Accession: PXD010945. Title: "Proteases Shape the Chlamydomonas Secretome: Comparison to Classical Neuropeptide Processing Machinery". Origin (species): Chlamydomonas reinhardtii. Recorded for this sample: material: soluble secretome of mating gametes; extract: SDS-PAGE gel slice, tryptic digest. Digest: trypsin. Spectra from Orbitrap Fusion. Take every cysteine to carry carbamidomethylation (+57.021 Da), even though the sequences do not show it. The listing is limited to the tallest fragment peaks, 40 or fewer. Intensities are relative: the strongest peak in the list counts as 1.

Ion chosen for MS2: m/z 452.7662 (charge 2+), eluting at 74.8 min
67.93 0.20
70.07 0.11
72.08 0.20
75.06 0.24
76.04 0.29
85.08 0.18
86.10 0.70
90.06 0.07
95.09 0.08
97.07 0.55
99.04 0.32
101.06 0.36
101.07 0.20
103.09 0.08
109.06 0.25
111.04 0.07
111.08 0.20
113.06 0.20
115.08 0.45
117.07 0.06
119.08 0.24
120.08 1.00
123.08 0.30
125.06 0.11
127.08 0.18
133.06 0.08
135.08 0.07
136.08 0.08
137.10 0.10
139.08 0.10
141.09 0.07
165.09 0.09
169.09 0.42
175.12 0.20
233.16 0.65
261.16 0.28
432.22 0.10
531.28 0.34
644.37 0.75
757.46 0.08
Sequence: FLLVQER
How sure: probable, 95%
Elemental formula: C42H69N11O11
Calculated monoisotopic mass: 903.5178 Da
Explained intensity: 45%
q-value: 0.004
Protein match: Uncharacterized protein (CHLRE_08g385450v5, A8IYY6)
Location: 235-241
Marked peaks:
- y1, 175.12
- y3, 432.22
- y4, 531.28
- y5, 644.37
- y6, 757.46
- b2, 261.16
- a2, 233.16
- V immonium, 72.08
- L/I immonium, 86.10
- Q immonium, 101.07
- F immonium, 120.08